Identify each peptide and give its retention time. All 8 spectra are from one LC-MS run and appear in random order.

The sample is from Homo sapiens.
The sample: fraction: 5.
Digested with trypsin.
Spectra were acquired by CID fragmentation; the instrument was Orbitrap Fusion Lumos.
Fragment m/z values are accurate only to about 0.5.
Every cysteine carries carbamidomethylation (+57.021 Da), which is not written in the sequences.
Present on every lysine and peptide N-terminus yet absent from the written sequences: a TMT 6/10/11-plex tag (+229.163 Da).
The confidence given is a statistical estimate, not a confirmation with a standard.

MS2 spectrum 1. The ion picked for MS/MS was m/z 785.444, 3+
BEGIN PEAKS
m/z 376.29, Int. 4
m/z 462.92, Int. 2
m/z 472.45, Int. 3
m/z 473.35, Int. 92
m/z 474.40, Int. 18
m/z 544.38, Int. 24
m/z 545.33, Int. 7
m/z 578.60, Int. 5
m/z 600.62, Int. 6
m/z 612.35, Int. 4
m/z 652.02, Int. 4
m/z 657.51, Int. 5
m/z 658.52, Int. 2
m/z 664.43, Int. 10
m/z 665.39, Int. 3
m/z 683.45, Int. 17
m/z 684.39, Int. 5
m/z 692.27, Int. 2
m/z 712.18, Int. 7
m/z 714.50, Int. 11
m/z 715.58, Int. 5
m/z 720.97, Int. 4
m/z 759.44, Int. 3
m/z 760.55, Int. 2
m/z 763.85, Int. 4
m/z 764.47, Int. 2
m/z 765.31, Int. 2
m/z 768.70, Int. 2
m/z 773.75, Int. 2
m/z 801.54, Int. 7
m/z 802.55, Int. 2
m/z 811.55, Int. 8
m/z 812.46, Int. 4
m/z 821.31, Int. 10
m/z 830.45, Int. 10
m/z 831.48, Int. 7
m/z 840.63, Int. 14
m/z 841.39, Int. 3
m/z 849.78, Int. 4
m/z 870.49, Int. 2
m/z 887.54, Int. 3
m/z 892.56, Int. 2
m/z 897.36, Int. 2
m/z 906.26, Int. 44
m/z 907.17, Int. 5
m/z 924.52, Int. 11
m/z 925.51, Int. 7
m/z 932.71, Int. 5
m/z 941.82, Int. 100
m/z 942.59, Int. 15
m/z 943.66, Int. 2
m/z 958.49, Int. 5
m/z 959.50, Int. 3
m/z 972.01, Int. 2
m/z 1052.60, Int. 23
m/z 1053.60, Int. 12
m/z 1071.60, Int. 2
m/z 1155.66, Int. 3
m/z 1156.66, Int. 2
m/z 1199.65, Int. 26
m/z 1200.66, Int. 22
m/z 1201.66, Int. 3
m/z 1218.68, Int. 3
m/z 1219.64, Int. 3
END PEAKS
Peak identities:
ion	m/z
y1	376.29
y2	473.35
y3	544.38
y4	657.51
y5	714.50
y6	801.54
y10	1155.66
y10++	578.60
y11++	652.02
b4	664.43
b5	811.55
b6	924.52
b7	1052.60
b8	1199.65
b11++	720.97
b13++	821.31
b15++	906.26
b16++	941.82
b10-H2O++	683.45
b14-H2O++	840.63
y2 iso1	474.40
y3 iso1	545.33
y4 iso1	658.52
b4 iso1	665.39
y5 iso1	715.58
y6 iso1	802.55
b5 iso1	812.46
b6 iso1	925.51
b7 iso1	1053.60
y10 iso1	1156.66
b8 iso1	1200.66
Peptide: DYGVFIQFPSGLSGLAPK
Chance of being right: 99%
tR = 145.8 min

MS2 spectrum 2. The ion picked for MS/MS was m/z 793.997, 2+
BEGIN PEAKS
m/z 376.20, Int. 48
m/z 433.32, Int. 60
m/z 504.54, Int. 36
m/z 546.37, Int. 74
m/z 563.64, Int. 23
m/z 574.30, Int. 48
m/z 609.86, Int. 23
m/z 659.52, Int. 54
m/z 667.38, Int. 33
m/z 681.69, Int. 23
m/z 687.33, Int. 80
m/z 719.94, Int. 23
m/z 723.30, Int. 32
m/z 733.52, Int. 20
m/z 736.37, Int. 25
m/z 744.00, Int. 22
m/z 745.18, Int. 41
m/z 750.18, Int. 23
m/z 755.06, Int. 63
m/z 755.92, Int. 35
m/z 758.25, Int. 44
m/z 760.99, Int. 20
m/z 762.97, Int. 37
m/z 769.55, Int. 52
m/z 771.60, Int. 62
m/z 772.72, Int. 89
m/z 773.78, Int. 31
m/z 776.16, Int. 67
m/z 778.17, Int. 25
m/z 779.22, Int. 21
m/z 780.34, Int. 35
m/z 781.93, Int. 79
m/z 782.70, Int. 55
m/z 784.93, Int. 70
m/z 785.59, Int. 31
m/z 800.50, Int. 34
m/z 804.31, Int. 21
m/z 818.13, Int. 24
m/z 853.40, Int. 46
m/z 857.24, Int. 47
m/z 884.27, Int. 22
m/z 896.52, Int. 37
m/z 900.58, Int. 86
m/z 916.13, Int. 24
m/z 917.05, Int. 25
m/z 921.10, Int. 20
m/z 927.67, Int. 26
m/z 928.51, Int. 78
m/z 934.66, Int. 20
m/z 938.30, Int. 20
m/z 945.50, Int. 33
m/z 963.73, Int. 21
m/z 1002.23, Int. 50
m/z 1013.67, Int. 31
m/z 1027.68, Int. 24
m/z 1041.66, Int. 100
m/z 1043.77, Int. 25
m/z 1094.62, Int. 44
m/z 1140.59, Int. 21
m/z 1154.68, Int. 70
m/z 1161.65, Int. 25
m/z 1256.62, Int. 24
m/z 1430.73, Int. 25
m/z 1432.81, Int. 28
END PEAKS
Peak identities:
ion	m/z
y1	376.20
y2	433.32
y3	546.37
y4	659.52
y6	900.58
y7	1013.67
y9	1256.62
b3	574.30
b4	687.33
b5	800.50
b6	928.51
b7	1041.66
b8	1154.68
prec-H2O++	784.93
Peptide: TNELLQIIGK
Chance of being right: 99%
tR = 120.4 min

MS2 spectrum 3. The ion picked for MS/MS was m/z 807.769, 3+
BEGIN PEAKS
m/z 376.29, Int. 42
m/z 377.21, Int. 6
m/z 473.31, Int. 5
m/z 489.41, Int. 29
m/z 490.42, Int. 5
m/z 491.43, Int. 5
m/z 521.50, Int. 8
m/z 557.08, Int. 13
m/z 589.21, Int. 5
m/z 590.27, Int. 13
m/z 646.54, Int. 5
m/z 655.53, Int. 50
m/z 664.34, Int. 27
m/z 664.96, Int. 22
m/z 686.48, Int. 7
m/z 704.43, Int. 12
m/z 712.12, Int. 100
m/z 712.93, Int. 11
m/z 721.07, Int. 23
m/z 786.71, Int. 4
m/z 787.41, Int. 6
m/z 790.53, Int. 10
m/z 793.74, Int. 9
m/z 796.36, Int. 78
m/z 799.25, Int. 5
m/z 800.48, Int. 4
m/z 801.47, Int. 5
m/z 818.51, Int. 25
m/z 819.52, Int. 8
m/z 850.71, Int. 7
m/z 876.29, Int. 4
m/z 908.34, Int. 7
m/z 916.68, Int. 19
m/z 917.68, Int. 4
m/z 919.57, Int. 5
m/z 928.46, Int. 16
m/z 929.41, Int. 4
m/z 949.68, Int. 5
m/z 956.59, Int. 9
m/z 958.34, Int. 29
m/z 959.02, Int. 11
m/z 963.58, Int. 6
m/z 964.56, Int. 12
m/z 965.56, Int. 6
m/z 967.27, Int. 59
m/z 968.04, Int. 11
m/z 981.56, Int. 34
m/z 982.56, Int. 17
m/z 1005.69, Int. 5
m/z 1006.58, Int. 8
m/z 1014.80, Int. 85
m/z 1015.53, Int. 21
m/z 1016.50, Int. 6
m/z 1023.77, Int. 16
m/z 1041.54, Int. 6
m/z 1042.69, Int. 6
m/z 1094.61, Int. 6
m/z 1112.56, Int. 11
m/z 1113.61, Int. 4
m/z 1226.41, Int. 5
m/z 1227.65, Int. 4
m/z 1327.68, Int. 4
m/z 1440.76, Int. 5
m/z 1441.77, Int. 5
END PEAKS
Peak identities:
ion	m/z
y1	376.29
y2	489.41
y3	590.27
y4	704.43
y5	818.51
y6	981.56
y6++	491.43
y9++	655.53
b3	589.21
b6	928.46
b7	1041.54
b7++	521.50
b8	1112.56
b8++	557.08
b10	1327.68
b10++	664.34
b11	1440.76
b11++	721.07
b14++	916.68
b15++	967.27
b16++	1023.77
y5-NH3	801.47
y6-H2O	963.58
y6-NH3	964.56
b11-H2O++	712.12
b16-H2O++	1014.80
y1 iso1	377.21
y2 iso1	490.42
y5 iso1	819.52
b6 iso1	929.41
y6 iso1	982.56
b8 iso1	1113.61
b11 iso1	1441.77
Peptide: DEDPLELANTLYNNTIK
Chance of being right: 99%
tR = 138.3 min

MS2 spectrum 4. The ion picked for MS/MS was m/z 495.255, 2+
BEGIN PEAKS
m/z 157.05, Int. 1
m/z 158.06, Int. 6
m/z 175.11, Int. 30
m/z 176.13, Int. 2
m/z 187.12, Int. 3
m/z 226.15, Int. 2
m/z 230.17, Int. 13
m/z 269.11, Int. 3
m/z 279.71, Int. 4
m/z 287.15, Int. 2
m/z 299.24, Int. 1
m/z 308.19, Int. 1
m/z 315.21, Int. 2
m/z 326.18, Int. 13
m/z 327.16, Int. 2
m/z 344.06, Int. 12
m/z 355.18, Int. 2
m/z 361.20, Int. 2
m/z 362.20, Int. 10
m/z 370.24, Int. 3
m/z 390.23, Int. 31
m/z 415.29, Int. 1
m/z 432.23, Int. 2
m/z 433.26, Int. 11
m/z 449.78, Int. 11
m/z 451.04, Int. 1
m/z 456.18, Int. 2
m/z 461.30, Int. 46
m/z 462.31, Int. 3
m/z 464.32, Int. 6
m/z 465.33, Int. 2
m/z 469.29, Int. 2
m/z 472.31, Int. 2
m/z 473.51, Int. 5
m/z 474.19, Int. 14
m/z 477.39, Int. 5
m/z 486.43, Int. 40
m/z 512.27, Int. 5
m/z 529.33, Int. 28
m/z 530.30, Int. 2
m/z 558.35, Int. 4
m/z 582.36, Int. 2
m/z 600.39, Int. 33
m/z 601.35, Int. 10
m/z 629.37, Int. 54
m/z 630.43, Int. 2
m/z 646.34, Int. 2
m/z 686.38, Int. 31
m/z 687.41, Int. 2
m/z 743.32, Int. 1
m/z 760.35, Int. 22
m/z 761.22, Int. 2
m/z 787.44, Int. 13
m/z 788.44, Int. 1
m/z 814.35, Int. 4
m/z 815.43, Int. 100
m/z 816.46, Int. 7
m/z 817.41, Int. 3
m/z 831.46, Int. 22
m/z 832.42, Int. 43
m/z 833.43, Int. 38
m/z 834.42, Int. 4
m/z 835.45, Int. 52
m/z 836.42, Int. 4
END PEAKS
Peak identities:
ion	m/z
y1	175.11
y3	361.20
y5	529.33
y6	600.39
b1	390.23
b2	461.30
b3	558.35
b4	629.37
b5	686.38
b6	815.43
y1-NH3	158.06
y2-NH3	287.15
y5-NH3	512.27
a1	362.20
a2	433.26
a6	787.44
prec-H2O++	486.43
b2 iso1	462.31
y6 iso1	601.35
b4 iso1	630.43
b5 iso1	687.41
b6 iso1	816.46
Peptide: CAPAGER
Chance of being right: 99%
tR = 10.9 min

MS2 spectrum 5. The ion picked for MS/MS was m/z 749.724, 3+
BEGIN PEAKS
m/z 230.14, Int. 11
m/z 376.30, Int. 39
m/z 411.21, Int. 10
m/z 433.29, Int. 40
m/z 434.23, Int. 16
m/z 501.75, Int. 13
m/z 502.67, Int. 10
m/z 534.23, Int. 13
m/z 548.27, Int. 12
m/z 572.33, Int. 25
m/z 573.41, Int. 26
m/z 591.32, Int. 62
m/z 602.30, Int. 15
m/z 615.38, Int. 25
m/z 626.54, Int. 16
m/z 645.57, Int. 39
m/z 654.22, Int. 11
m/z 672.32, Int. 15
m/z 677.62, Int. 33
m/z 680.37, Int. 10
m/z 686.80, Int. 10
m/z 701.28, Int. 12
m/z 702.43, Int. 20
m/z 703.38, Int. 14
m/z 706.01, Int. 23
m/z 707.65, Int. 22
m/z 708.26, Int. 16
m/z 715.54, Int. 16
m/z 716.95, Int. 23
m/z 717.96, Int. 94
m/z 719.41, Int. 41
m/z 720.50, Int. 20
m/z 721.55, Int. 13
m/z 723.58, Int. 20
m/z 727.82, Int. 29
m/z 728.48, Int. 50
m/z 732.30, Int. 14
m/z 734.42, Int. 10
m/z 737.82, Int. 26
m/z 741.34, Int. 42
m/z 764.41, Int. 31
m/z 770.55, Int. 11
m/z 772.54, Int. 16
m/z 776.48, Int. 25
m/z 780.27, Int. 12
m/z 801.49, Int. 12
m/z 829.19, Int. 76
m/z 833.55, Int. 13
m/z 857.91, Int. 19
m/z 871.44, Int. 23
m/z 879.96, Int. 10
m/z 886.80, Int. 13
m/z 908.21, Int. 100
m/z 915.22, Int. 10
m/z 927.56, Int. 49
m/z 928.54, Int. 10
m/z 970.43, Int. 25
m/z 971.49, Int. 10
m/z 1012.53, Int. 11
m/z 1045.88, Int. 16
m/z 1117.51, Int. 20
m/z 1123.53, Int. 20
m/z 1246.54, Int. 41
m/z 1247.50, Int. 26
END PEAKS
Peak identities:
ion	m/z
y1	376.30
y2	433.29
y3	534.23
y4	591.32
y6	833.55
b7	871.44
b8	970.43
b9	1117.51
b10	1246.54
b11++	672.32
b13++	764.41
b14++	829.19
b16++	908.21
y5-H2O	702.43
b17-H2O++	927.56
y2 iso1	434.23
b8 iso1	971.49
b10 iso1	1247.50
Peptide: GATGEPEVM[+15.9949]EPALEGTGK
Chance of being right: 99%
tR = 63.8 min

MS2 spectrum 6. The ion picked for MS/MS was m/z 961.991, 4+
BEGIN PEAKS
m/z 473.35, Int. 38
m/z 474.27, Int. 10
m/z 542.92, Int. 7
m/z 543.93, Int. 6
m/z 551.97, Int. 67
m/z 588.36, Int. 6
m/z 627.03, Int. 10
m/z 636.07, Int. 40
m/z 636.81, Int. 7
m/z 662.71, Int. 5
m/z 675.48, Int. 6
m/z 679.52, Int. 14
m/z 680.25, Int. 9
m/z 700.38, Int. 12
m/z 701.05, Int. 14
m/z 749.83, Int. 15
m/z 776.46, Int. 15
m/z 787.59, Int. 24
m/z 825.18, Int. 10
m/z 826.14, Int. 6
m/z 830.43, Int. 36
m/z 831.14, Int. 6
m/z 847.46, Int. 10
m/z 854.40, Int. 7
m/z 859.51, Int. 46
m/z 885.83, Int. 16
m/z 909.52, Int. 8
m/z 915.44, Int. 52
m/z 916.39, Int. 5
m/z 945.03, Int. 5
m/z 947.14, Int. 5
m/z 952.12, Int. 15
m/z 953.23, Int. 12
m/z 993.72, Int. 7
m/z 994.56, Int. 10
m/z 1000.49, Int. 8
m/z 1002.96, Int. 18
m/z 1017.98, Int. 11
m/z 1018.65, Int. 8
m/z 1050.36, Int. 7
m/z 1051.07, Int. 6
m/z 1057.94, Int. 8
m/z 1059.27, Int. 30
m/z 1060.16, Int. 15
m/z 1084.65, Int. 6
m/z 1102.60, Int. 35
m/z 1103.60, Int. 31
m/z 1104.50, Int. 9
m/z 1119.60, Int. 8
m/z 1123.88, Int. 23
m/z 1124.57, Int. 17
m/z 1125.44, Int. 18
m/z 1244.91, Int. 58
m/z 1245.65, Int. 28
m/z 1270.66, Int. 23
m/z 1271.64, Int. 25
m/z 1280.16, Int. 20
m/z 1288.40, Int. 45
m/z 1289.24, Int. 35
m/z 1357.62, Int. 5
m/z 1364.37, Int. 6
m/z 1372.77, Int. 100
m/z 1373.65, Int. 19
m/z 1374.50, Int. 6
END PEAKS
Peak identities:
ion	m/z
y2	473.35
y3	588.36
y4	675.48
y5	776.46
y6	847.46
y9	1102.60
y9++	551.97
y11	1270.66
y11++	636.07
y12	1357.62
y12++	679.52
b15++	952.12
b16++	1002.96
b17++	1059.27
b18++	1123.88
b20++	1244.91
b21++	1288.40
y9-H2O	1084.65
b16-H2O++	993.72
y2 iso1	474.27
Peptide: FGAYM[+15.9949]QVHIQNDGPVTIELESPAPGTATSDPK
Chance of being right: 99%
tR = 105.7 min

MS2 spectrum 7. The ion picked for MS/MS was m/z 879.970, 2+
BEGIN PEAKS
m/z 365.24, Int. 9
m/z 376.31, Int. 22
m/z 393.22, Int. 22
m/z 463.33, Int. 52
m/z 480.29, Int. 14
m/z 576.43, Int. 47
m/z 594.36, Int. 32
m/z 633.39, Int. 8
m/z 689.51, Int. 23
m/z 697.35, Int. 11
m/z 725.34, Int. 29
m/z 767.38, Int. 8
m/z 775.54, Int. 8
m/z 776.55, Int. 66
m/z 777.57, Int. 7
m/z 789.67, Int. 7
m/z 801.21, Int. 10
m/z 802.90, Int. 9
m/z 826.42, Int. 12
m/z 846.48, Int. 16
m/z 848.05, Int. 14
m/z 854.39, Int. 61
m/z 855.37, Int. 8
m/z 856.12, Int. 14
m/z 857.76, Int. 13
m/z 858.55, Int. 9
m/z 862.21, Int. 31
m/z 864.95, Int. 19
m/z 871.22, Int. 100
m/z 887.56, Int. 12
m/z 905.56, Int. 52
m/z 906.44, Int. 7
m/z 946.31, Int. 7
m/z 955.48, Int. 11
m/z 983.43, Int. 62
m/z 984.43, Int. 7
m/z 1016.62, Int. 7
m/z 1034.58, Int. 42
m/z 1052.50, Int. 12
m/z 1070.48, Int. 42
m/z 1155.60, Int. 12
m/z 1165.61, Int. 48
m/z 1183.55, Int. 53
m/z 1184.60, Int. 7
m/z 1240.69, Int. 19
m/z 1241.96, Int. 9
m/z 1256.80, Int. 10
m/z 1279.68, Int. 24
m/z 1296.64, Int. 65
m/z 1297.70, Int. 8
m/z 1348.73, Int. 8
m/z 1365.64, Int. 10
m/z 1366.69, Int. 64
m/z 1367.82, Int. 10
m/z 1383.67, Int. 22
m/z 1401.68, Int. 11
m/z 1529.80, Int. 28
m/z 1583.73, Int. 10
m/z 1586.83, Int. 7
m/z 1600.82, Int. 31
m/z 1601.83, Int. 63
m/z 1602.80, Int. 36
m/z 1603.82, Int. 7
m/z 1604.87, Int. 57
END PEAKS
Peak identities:
ion	m/z
y1	376.31
y2	463.33
y3	576.43
y4	689.51
y5	776.55
y6	905.56
y7	1034.58
y8	1165.61
y9	1279.68
y10	1366.69
b1	393.22
b2	480.29
b3	594.36
b4	725.34
b5	854.39
b6	983.43
b7	1070.48
b8	1183.55
b9	1296.64
b10	1383.67
y6-H2O	887.56
y7-H2O	1016.62
y10-H2O	1348.73
b7-H2O	1052.50
b10-H2O	1365.64
a1	365.24
a4	697.35
a5	826.42
a6	955.48
a8	1155.60
prec-H2O++	871.22
y5 iso1	777.57
b5 iso1	855.37
y6 iso1	906.44
b6 iso1	984.43
b8 iso1	1184.60
b9 iso1	1297.70
y10 iso1	1367.82
Peptide: YSNMEESLLSK
Chance of being right: 99%
tR = 87.6 min

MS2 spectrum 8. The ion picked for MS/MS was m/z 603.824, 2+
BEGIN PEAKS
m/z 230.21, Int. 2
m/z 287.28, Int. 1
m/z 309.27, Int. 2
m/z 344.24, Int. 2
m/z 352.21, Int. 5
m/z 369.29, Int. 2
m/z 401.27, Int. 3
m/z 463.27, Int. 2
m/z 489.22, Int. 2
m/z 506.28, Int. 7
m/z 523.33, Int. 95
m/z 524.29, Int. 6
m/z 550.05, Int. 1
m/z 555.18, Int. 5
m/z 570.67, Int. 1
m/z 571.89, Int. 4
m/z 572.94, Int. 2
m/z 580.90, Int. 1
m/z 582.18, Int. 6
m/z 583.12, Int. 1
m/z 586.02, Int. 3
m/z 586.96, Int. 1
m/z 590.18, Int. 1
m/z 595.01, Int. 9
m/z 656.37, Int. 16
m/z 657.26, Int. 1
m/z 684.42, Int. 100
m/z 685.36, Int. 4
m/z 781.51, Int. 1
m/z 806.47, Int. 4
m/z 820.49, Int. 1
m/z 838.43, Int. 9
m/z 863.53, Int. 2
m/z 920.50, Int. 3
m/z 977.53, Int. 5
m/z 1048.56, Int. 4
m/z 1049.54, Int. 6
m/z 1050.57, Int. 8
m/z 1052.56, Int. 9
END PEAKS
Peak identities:
ion	m/z
y3	369.29
y5	523.33
y8	806.47
y10	920.50
b3	401.27
b6	684.42
b8	838.43
y3-NH3	352.21
y5-NH3	506.28
b8-H2O	820.49
a6	656.37
prec-H2O++	595.01
y5 iso1	524.29
b6 iso1	685.36
Peptide: GGGPGEPGPPR
Chance of being right: 99%
tR = 20.9 min